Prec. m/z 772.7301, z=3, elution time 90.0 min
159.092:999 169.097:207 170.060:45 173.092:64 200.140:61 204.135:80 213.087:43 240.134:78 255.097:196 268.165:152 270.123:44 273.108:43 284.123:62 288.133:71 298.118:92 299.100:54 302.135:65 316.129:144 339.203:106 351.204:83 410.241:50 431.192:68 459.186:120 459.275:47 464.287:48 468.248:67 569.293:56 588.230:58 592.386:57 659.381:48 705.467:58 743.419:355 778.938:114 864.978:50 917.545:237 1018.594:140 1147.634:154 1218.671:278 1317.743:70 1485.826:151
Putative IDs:
* [Acetyl]-TEWETAAPAVAETPDIKLFGK [99%]
PTMs: acetylation on the N-terminus
Elemental formula: C106H162N24O34
Mass error: -0.0 ppm
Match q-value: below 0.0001
Source protein: Small ribosomal subunit protein uS7 (RPS5, P46782)
Location: 2-22
Protein's organism: Homo sapiens
Measured neutral mass: 2315.168 Da
Peak labels:
| m/z | ion |
|---|---|
| 159.09 | W immonium |
| 169.10 | int. AP |
| 173.09 | int. TA |
| 204.14 | y2 |
| 213.09 | int. PD |
| 240.13 | int. AAP |
| 255.10 | b2-H2O |
| 268.17 | int. PAV |
| 273.11 | b2 |
| 284.12 | int. ETA-H2O |
| 288.13 | int. EW-CO |
| 298.12 | int. EW-H2O |
| 302.14 | int. ETA |
| 316.13 | int. EW |
| 339.20 | int. APAV |
| 351.20 | y3 |
| 431.19 | a3 |
| 459.19 | b3 |
| 459.28 | y8^2+ |
| 464.29 | y4 |
| 468.25 | int. PAVAE |
| 569.29 | int. PAVAET |
| 588.23 | b4 |
| 592.39 | y5 |
| 659.38 | y12^2+ |
| 705.47 | y6 |
| 743.42 | y14^2+ |
| 778.94 | y15^2+ |
| 864.98 | y17^2+ |
| 917.55 | y8 |
| 1018.59 | y9 |
| 1147.63 | y10 |
| 1218.67 | y11 |
| 1317.74 | y12 |
| 1485.83 | y14 |

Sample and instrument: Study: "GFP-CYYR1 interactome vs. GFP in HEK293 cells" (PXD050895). organism=Homo sapiens. Sample conditions: strain: HEK293; material: cell lysate; extract: GFP-Trap affinity pull-down. The peptides result from digestion with trypsin. Which instrument and fragmentation? Q Exactive HF-X and HCD.